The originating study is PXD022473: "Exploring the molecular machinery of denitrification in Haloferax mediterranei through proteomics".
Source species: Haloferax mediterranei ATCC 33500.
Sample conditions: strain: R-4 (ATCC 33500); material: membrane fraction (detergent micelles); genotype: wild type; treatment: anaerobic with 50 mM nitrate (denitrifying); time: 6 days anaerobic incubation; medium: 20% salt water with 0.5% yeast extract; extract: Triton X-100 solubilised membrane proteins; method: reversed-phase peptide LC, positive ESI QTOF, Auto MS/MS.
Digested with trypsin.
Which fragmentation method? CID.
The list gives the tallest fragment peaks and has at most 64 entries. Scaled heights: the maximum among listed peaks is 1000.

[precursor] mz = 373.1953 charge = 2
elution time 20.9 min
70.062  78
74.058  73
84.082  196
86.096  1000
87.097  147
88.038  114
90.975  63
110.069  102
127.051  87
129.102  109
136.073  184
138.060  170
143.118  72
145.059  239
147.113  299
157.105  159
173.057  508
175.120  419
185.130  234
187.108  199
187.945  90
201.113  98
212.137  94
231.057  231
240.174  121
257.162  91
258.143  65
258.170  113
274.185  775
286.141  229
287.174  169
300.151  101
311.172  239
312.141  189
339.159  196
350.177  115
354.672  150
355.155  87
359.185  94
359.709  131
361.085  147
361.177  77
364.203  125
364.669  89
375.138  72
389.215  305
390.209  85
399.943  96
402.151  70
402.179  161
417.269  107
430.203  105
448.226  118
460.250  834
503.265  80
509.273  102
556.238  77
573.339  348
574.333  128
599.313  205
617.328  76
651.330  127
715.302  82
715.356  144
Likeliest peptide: GDLADVR
Assignment confidence: 99%
PTMs: none; Molecular formula: C30H52N10O12; Share of listed intensity explained: 45%; Bonds covered: 5 of 6; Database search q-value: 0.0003; Source protein: Translation initiation factor 6 (eif6, I3R0W0); Residues: 135-141; Species: Haloferax mediterranei; Stretches of unproven order: G1-D2
Fragment ions: 175.120 [y1], 274.185 [y2], 389.215 [y3], 460.250 [y4], 573.339 [y5], 287.174 [y5++], 173.057 [b2], 286.141 [b3], 257.162 [y2-NH3], 145.059 [a2], 258.143 [a3], 185.130 [internal-LA], 86.096 [L/I immonium]